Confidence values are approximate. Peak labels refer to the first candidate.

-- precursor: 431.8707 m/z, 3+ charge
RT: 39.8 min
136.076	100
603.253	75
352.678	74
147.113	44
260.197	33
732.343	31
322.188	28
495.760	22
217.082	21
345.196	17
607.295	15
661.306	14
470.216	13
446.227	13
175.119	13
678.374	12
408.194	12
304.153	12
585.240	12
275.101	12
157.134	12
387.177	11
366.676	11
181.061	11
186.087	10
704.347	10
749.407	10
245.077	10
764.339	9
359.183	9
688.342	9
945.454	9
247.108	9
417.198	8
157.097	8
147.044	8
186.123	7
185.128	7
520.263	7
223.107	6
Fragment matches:
mz,ion
175.119,y1 +R
322.188,y2 +F
661.306,y5 +SHD
732.343,y6 +A
366.676,y6^2
945.454,y8 +NV
136.076,Y immonium
Sequence: YGQNVASHDFR
Assignment confidence: 99%
Calculated monoisotopic mass: 1292.5898 Da; Explained intensity: 27%; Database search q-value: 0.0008; Source protein: Egg-specific protein (693022, Q17219); Location: 454-464; Species: Bombyx mori; Order taken from the database: Y1-Q3, N4-V5, S7-D9

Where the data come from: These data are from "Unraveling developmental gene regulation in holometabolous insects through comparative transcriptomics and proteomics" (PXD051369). Organism(s): Bombyx mori. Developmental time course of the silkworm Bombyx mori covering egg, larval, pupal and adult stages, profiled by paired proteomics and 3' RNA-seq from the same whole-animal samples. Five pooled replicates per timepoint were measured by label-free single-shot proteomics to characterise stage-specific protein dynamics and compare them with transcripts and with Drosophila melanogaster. Proteins were digested with trypsin. Spectra from Orbitrap Exploris 480, fragmentation method HCD.